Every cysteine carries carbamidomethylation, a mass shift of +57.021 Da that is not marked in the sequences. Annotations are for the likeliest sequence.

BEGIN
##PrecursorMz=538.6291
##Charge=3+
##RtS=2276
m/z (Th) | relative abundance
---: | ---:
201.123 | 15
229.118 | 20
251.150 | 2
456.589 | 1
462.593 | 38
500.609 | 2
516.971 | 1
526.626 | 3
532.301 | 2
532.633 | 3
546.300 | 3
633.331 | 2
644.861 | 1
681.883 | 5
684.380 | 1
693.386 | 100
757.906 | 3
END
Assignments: 546.300 y5 | 633.331 y6 | 644.861 y11^2 | 693.386 y12^2 | 462.593 y12^3 | 757.906 y13^2 | 229.118 b2 | 684.380 y12-18^2 | 201.123 a2
Top hit: VEPLRISWSGSNIR
Posterior probability: 0.90
Next best: n/a
Modified residues: none
Chemical formula: C71H116N22O21
Precursor mass error: -1.9 ppm
Backbone bonds with an ion: 5 of 13
Precursor neutral mass: 1612.865 Da
Stretches of unproven order: L4-W8, G10-R14

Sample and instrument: Sample details: run type: standard. Fragmentation: HCD. Material: synthetic peptides.